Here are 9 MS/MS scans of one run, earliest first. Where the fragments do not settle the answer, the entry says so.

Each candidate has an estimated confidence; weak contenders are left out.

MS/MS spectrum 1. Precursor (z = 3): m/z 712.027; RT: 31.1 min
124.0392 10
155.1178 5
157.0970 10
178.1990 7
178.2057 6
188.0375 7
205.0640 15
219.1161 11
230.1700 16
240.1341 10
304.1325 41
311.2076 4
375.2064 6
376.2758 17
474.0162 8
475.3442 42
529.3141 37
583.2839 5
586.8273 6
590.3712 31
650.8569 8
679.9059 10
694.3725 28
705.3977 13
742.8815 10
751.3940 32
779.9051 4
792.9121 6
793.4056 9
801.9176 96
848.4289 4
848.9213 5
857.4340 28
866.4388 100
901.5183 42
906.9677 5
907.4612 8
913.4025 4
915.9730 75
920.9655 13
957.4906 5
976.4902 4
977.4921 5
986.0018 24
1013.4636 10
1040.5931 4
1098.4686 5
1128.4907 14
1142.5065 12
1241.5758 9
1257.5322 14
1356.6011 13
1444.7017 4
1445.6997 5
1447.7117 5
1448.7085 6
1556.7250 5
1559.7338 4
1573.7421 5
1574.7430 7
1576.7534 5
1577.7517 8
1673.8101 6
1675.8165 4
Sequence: VGM(ox)VETNSQDRPVDDVK(tmt) (confidence 0.99)
Share of listed intensity explained: 70% | Protein match: Peptidyl-prolyl cis-trans isomerase-like 1 (Ppil1, Q9D0W5) | Neutral mass: 2133.059 Da
Peak assignments:
- y1, 376.28
- y2, 475.34
- y3, 590.37
- y4, 705.40
- y6, 901.52
- y7++, 529.31
- y8++, 586.83
- y9++, 650.86
- y10++, 694.37
- y11++, 751.39
- y12++, 801.92
- y13++, 866.44
- y14++, 915.97
- b2, 157.10
- b3, 304.13
- y7-NH3, 1040.59
- y11-NH3++, 742.88
- y12-H2O++, 792.91
- y12-NH3++, 793.41
- y13-H2O++, 857.43
- y14-H2O++, 906.97
- y14-NH3++, 907.46
- b3-CH4SO, 240.13
- int. GM(ox), 205.06
- cleaved tag, 230.17

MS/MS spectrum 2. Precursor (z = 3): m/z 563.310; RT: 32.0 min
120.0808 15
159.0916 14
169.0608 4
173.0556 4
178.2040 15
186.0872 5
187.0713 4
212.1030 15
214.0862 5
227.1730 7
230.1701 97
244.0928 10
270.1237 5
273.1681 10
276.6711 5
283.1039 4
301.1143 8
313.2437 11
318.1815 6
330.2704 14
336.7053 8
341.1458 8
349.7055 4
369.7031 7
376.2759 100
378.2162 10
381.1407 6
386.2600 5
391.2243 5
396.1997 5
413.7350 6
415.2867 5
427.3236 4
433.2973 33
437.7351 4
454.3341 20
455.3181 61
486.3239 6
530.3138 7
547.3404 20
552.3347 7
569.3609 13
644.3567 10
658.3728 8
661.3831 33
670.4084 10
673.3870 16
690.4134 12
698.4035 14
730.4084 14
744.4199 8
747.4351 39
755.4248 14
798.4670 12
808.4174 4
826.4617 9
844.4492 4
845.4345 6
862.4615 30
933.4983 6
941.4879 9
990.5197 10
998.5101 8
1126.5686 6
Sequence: K(tmt)PNEGADGQWK(tmt) (confidence 0.60); else (tmt)-KPNEGADGQWK(tmt) (confidence 0.35)
Protein match: SERPINE1 mRNA-binding protein 1 (Serbp1, Q9CY58) | Neutral mass: 1686.908 Da
Peak assignments for the first candidate:
- y1, 376.28
- y3, 690.41
- y4, 747.44
- y5, 862.46
- y6, 933.50
- y7, 990.52
- b2, 455.32
- b3, 569.36
- b4, 698.40
- b4++, 349.71
- b5, 755.42
- b5++, 378.22
- b6, 826.46
- b6++, 413.74
- b7, 941.49
- b8, 998.51
- b9, 1126.57
- y2-NH3++, 273.17
- y3-NH3, 673.39
- y4-NH3, 730.41
- y5-H2O, 844.45
- y5-NH3, 845.43
- b3-NH3, 552.33
- b3-NH3++, 276.67
- b5-NH3++, 369.70
- a1, 330.27
- a2, 427.32
- a4, 670.41
- a6, 798.47
- int. EG-H2O, 169.06
- int. DG, 173.06
- int. GQ, 186.09
- int. EG, 187.07
- int. PN, 212.10
- int. NE, 244.09
- int. NEG-H2O, 283.10
- int. NEG, 301.11
- int. PNE, 341.15
- immonium W, 159.09
- cleaved tag, 230.17

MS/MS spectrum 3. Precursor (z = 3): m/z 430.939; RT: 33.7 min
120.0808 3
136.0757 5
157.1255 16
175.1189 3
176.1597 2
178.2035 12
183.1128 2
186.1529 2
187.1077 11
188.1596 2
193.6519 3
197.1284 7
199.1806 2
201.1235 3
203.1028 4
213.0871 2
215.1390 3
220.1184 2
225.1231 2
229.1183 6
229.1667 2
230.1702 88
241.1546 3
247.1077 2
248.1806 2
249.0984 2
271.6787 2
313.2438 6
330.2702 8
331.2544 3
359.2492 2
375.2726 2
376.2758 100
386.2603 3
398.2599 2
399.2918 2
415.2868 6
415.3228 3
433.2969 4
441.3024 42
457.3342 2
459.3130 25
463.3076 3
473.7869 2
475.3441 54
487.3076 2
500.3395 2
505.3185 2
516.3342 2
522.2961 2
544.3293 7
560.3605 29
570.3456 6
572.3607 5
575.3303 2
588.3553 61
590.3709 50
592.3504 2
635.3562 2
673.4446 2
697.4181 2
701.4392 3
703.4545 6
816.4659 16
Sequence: K(tmt)TELDVK(tmt) (confidence 0.85)
Share of listed intensity explained: 77% | Protein match: BAR/IMD domain-containing adapter protein 2-like 1 (Baiap2l1, Q9DBJ3) | Neutral mass: 1289.795 Da
Peak assignments:
- y1, 376.28
- y2, 475.34
- y3, 590.37
- y4, 703.45
- b2, 459.31
- b3, 588.36
- b4, 701.44
- b5, 816.47
- y1-NH3, 359.25
- y2-H2O, 457.33
- y3-H2O, 572.36
- b2-H2O, 441.30
- b3-H2O, 570.35
- a1, 330.27
- a3, 560.36
- a4, 673.44
- int. LD-CO, 201.12
- int. LD, 229.12
- cleaved tag, 230.17

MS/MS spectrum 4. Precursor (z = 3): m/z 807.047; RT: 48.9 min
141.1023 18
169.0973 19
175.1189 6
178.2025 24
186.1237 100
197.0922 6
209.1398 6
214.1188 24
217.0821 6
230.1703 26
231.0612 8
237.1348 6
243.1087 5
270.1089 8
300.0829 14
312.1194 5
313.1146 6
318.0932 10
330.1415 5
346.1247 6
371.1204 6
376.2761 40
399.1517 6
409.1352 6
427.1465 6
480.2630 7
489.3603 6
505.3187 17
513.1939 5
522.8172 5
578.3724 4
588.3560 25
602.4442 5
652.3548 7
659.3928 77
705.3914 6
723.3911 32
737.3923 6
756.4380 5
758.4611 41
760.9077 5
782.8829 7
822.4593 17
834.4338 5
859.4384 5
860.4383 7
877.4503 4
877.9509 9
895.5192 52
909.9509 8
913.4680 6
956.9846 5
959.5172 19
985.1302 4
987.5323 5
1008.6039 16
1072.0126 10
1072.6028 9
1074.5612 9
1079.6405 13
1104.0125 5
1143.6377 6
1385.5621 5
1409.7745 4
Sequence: NVDDSASEESNQALHVAM(ox)EK(tmt) (confidence 0.90)
Share of listed intensity explained: 68% | Protein match: Golgin subfamily A member 2 (Golga2, Q921M4) | Neutral mass: 2418.119 Da
Peak assignments:
- y1, 376.28
- y2, 505.32
- y3, 652.35
- y4, 723.39
- y5, 822.46
- y6, 959.52
- y6++, 480.26
- y7, 1072.60
- y8, 1143.64
- b2, 214.12
- y3-CH4SO, 588.36
- y4-CH4SO, 659.39
- y5-CH4SO, 758.46
- y6-CH4SO, 895.52
- y7-CH4SO, 1008.60
- y8-CH4SO, 1079.64
- b2-NH3, 197.09
- b3-NH3, 312.12
- b4-NH3, 427.15
- b5-H2O, 513.19
- a2, 186.12
- int. DDS-H2O, 300.08
- int. DDS, 318.09
- int. SNQ, 330.14
- int. SEE, 346.12
- cleaved tag, 230.17

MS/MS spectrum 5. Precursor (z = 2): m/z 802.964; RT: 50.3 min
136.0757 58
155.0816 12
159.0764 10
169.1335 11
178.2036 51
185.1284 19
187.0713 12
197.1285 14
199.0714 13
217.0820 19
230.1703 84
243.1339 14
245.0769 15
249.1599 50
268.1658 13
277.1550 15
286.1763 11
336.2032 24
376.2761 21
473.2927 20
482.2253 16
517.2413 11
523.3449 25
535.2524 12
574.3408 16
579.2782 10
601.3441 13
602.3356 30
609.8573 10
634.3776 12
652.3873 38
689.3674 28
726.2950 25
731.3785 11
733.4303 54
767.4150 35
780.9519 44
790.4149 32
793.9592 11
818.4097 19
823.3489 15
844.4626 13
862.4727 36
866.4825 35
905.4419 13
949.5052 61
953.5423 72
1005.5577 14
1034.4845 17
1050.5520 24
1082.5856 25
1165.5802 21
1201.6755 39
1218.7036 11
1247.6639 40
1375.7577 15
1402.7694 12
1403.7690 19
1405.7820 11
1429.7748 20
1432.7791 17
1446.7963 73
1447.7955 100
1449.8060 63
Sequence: LATTPVRVDEFK(tmt) (confidence 0.99)
Share of listed intensity explained: 30% | Protein match: Dimethylglycine dehydrogenase, mitochondrial (Dmgdh, Q9DBT9) | Neutral mass: 1603.913 Da
Peak assignments:
- y1, 376.28
- y2, 523.34
- y3, 652.39
- y4, 767.42
- y5, 866.48
- y8, 1218.70
- y8++, 609.86
- b2, 185.13
- b3, 286.18
- b9, 953.54
- b10, 1082.59
- y3-H2O, 634.38
- y6-NH3, 1005.56
- y8-NH3, 1201.68
- y8-NH3++, 601.34
- y10-NH3, 1403.77
- b3-H2O, 268.17
- prec-H2O++, 793.96
- cleaved tag, 230.17

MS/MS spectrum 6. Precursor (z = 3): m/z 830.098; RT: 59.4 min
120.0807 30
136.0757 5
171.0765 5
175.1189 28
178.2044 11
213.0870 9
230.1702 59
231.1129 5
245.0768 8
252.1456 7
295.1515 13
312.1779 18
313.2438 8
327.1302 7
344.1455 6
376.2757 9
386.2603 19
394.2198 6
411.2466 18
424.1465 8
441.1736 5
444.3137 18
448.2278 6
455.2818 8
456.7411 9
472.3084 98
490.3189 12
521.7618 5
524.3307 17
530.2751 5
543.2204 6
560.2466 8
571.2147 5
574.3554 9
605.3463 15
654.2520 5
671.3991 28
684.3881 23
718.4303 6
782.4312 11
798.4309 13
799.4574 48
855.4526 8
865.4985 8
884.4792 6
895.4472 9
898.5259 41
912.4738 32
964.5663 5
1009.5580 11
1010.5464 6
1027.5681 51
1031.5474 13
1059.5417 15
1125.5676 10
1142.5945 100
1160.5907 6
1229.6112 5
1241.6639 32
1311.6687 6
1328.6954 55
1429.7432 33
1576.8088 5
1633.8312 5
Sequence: NK(tmt)PDNGGFTSVDEVQFLVHR (confidence 0.95)
Share of listed intensity explained: 86% | Protein match: Histidine ammonia-lyase (Hal, P35492) | Neutral mass: 2487.272 Da
Peak assignments:
- y1, 175.12
- y2, 312.18
- y3, 411.25
- y4, 524.33
- y5, 671.40
- y6, 799.46
- y7, 898.53
- y8, 1027.57
- y9, 1142.59
- y10, 1241.66
- y11, 1328.70
- y12, 1429.74
- y13, 1576.81
- y14, 1633.83
- b2, 472.31
- b4, 684.39
- b5, 798.43
- b6, 855.45
- b7, 912.47
- b7++, 456.74
- b8, 1059.54
- b8++, 530.28
- b9, 1160.59
- y2-NH3, 295.15
- y3-NH3, 394.22
- y6-NH3, 782.43
- y8-H2O, 1009.56
- y8-NH3, 1010.55
- y9-NH3, 1125.57
- y11-NH3, 1311.67
- b2-NH3, 455.28
- b7-NH3, 895.45
- b7-NH3++, 448.23
- b8-NH3++, 521.76
- b10-H2O, 1229.61
- a2, 444.31
- a7, 884.48
- a8, 1031.55
- int. PD, 213.09
- int. DE, 245.08
- int. PDN, 327.13
- int. VDE, 344.15
- int. PDNGG, 441.17
- immonium F, 120.08
- cleaved tag, 230.17

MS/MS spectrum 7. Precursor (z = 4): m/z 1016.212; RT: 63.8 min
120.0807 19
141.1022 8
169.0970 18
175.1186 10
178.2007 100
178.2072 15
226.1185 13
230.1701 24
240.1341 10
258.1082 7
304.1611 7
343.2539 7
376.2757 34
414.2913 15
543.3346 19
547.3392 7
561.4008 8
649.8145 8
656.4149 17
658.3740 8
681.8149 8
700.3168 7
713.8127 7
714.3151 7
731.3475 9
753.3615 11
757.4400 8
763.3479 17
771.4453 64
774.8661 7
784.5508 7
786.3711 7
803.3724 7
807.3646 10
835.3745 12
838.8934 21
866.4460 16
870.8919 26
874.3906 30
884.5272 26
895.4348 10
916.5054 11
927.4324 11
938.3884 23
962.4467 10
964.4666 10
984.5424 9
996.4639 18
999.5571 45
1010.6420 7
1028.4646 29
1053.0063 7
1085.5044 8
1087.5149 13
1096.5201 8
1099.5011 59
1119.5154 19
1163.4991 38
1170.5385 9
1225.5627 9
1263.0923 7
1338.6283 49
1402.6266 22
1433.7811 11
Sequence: (tmt)-DASSYLM(diox)MEHVSGALSDLSFGEAPAAPQPSM(ox)SSEER (confidence 0.25); else (tmt)-DASSYLMM(diox)EHVSGALSDLSFGEAPAAPQPSM(ox)SSEER (confidence 0.15)
Neutral mass: 4060.819 Da
Peak assignments for the first candidate:
- y1, 175.12
- y2, 304.16
- y8, 938.39
- y10, 1163.50
- y13, 1402.63
- y24++, 1225.56
- b5, 753.36
- b6, 866.45
- b10++, 713.81
- b11++, 763.35
- b13++, 835.37
- b14++, 870.89
- b15++, 927.43
- b17++, 1028.46
- y8-CH4SO, 874.39
- y10-CH4SO, 1099.50
- y11-CH4SO, 1170.54
- y13-CH4SO, 1338.63
- b19-H2O++, 1119.52
- int. APA, 240.13
- int. GEA, 258.11
- immonium F, 120.08
- cleaved tag, 230.17
- b10++ 13C, 714.32

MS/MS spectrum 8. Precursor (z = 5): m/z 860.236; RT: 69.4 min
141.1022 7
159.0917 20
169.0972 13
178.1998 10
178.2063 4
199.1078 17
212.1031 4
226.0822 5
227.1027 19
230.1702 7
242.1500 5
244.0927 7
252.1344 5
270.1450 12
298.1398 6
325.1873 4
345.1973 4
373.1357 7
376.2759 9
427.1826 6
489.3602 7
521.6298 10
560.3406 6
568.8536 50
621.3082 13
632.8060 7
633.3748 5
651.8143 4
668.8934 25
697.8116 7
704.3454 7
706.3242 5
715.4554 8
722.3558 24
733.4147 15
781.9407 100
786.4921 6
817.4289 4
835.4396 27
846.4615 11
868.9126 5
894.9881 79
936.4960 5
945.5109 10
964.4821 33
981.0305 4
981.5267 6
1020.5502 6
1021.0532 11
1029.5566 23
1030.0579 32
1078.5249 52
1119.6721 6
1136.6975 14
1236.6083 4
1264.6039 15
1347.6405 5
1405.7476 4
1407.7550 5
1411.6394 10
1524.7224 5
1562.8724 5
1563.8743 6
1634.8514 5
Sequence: (tmt)-DFETLENWM(ox)LQTLNEEPATPEPEAEPPRAPELK(tmt) with an M+1 precursor (confidence 0.98)
Share of listed intensity explained: 92% | Protein match: Thioredoxin domain-containing protein 5 (Txndc5, Q91W90) | Neutral mass: 4296.144 Da (M+1 peak)
Peak assignments:
- y1, 376.28
- y2, 489.36
- y4, 715.46
- y5, 786.49
- y8, 1136.70
- y8++, 568.85
- y9++, 633.37
- y10++, 668.89
- y11++, 733.41
- y12, 1562.87
- y12++, 781.94
- y12+++, 521.63
- y13++, 846.46
- y14++, 894.99
- y15++, 945.51
- y16++, 981.03
- y17++, 1029.56
- b1, 345.20
- b3, 621.31
- b4, 722.36
- b5, 835.44
- b6, 964.48
- b7, 1078.52
- b8, 1264.60
- b9, 1411.64
- b10, 1524.72
- y8-NH3, 1119.67
- y8-NH3++, 560.34
- y17-H2O++, 1020.55
- y17-NH3++, 1021.05
- b4-H2O, 704.35
- b5-H2O, 817.43
- b9-CH4SO, 1347.64
- a8, 1236.61
- int. PA-CO, 141.10
- int. PA, 169.10
- int. TP, 199.11
- int. EN-H2O, 226.08
- int. EP, 227.10
- int. LQ, 242.15
- int. EN, 244.09
- int. PAT-H2O, 252.13
- int. PAT, 270.15
- int. EPA, 298.14
- int. NEE, 373.14
- int. EEPA, 427.18
- immonium W, 159.09
- cleaved tag, 230.17
- y16++ 13C, 981.53
- y17++ 13C, 1030.06
- y12 13C, 1563.87

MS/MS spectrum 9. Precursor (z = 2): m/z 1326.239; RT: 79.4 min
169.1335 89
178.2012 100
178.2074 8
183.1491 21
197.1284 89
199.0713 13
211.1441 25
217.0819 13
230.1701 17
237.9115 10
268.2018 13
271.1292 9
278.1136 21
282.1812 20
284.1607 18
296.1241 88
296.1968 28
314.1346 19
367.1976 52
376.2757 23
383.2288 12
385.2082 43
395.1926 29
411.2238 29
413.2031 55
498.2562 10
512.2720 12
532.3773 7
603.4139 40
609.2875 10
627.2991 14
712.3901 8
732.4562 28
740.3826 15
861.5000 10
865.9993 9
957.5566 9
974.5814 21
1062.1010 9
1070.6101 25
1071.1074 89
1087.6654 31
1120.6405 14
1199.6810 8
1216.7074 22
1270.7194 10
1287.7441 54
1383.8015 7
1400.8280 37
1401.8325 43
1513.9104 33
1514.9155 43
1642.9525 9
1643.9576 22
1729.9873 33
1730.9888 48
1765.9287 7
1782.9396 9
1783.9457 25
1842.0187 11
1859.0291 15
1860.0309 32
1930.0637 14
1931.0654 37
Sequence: ESPVVPLAESELLAEILEEARK(tmt) (confidence 0.99)
Share of listed intensity explained: 61% | Protein match: Trans-1,2-dihydrobenzene-1,2-diol dehydrogenase (Dhdh, Q9DBB8) | Neutral mass: 2650.463 Da
Peak assignments:
- y1, 376.28
- y2, 532.38
- y3, 603.41
- y4, 732.46
- y5, 861.50
- y6, 974.58
- y7, 1087.67
- y8, 1216.71
- y9, 1287.74
- y10, 1400.83
- y11, 1513.91
- y12, 1642.95
- y13, 1729.99
- y14, 1859.03
- y15, 1930.06
- y17++, 1070.61
- b2, 217.08
- b3, 314.13
- b4, 413.20
- b5, 512.27
- y6-NH3, 957.56
- y8-NH3, 1199.68
- y9-NH3, 1270.72
- y10-NH3, 1383.80
- y14-NH3, 1842.02
- y17-NH3++, 1062.10
- b2-H2O, 199.07
- b3-H2O, 296.12
- b4-H2O, 395.19
- a4, 385.21
- int. PLA, 282.18
- int. SPV, 284.16
- int. PVV, 296.20
- int. SPVV, 383.23
- int. PLAE, 411.22
- int. PLAES, 498.26
- int. PLAESE, 627.30
- cleaved tag, 230.17
- y10 13C, 1401.83
- y11 13C, 1514.92
- y13 13C, 1730.99
- y14 13C, 1860.03

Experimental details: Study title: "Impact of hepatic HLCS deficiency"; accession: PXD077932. Taxonomy: Mus musculus. Experimental condition: run type: fraction series; material: liver; genotype: Hlcs floxed; time: 24 h fasted; tmt mix: eGFP-injected control and iCre-injected Hlcs liver knockout; fraction: 15. Protease: trypsin. For these measurements the instrument was Orbitrap Fusion Lumos and fragmentation was done by HCD.